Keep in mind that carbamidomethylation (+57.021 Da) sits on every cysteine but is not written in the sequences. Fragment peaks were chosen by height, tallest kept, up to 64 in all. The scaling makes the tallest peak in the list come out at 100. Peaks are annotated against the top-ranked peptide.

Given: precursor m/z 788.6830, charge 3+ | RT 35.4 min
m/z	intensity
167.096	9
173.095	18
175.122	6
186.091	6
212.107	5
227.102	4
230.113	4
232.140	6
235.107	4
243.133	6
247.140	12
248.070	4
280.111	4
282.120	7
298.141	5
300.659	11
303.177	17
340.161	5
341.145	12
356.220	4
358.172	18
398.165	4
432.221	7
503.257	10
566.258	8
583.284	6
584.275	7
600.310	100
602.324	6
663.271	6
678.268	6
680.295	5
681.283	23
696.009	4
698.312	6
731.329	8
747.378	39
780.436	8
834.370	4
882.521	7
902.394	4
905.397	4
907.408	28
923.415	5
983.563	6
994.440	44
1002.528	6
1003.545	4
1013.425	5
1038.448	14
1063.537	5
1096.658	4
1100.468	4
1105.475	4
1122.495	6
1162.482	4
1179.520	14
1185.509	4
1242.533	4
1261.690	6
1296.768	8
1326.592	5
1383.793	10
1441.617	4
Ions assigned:
232.140 → y2 +GR
303.177 → y3 +A
432.221 → y4 +E
503.257 → y5 +A
600.310 → y6 +P
300.659 → y6++
747.378 → y7 +F
907.408 → y8 +C
994.440 → y9 +S
1122.495 → y10 +Q
1179.520 → y11 +G
1326.592 → y12 +F
1441.617 → y13 +D
230.113 → b3 +TAG
358.172 → b4 +Q
698.312 → b8
923.415 → b11 +PGA
1038.448 → b12 +D
1185.509 → b13 +F
1242.533 → b14 +G
583.284 → y6-NH3
1105.475 → y10-NH3
340.161 → b4-H2O
341.145 → b4-NH3
566.258 → b6-H2O
680.295 → b8-H2O
681.283 → b8-NH3
834.370 → b10-H2O
227.102 → internal-PE
248.070 → internal-SC
298.141 → internal-PAE
Ranking:
1) TAGQPEGGPGADFGQSCFPAEAGR (99%)
Mods: only the fixed ones
Elemental formula: C99H146N30O36S
Calculated monoisotopic mass: 2363.0237 Da
Intensity explained: 67%
Backbone bonds with an ion: 15 of 23
Taxon: Homo sapiens
Residues the ladder does not order: T1-G3, P5-G8, P9-A11, G23-R24

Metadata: Species sampled: Homo sapiens. Conditions of this sample: strain: HEK293T; material: cells; treatment: paclitaxel (mitotic arrest); time: mitosis; medium: DMEM with 10% fetal bovine serum; extract: anti-FLAG immunoprecipitation, in-gel digest. The proteins were cleaved with trypsin. Acquisition: HCD on Q Exactive HF.